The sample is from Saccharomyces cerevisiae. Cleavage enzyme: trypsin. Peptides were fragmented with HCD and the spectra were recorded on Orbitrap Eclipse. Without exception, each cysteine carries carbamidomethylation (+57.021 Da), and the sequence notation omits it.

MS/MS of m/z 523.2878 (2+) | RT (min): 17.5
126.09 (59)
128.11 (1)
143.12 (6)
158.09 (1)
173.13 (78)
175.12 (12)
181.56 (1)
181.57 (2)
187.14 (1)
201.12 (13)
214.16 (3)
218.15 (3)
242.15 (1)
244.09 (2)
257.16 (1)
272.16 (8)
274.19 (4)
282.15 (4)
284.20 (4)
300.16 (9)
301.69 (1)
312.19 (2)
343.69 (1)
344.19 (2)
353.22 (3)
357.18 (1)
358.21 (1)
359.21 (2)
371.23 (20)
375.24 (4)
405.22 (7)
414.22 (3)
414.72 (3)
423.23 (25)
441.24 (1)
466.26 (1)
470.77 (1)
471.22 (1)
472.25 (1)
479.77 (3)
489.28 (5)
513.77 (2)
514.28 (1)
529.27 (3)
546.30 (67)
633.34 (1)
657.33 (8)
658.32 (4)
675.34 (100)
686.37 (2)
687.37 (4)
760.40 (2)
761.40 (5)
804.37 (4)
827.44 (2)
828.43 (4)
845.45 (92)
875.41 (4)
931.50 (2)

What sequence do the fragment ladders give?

The precursor ion at m/z 523.2878 carries charge 2+, so its neutral mass is 1044.561 Da.

y series, C-terminal residue first, counted from water plus a proton (19.018):
y1 175.12: +156.10 = R
y2 274.19: +99.07 = V
y3 375.24: +101.05 = T
y4 489.28: +114.04 = N
y5 546.30: +57.02 = G
y6 675.34: +129.04 = E
y ion 845.45: +170.11 = tentatively A + V, or G + L/I, order unknown
MH+ exceeds the last y ion by 200.12, corresponding to tentatively L/I + S, or T + V, order unknown

Reading from the N-terminal end, the b series starts at a proton (1.007):
b2 201.12: +200.11 = tentatively L/I + S, or T + V, order unknown
b ion 371.23: +170.11 = tentatively A + V, or G + L/I, order unknown

These steps get as far as (200.11 Da)(170.11 Da)EGNTVR, leaving the gaps open.

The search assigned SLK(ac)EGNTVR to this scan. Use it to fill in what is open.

The gap of 200.11 is SL, calculated 200.116.
The gap of 170.11 is K(ac), calculated 170.106.
Peptide mass: 1044.556 Da (calculated).

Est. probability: 99%
Labelled peaks: 675.34 y6; 845.45 y7; 173.13 a2; 546.30 y5; 126.09 immonium K(ac)-17; 423.23 y7^2; 371.23 b3; 201.12 b2; 175.12 y1; 300.16 int. K(ac)E; 272.16 int. K(ac)E-28; 657.33 y6-18; 143.12 immonium K(ac); 489.28 y4; 282.15 int. K(ac)E-18; 375.24 y3; 284.20 int. LK(ac); 274.19 y2; 828.43 y7-17; 479.77 y8^2; 414.22 y7-18^2; 353.22 b3-18; 414.72 y7-17^2; 529.27 y5-17; 827.44 y7-18; 514.28 precursor-18^2; 158.09 y1-17; 357.18 int. K(ac)EG; 472.25 y4-17; 470.77 y8-18^2; 257.16 y2-17; 471.22 int. K(ac)EGN; 358.21 y3-17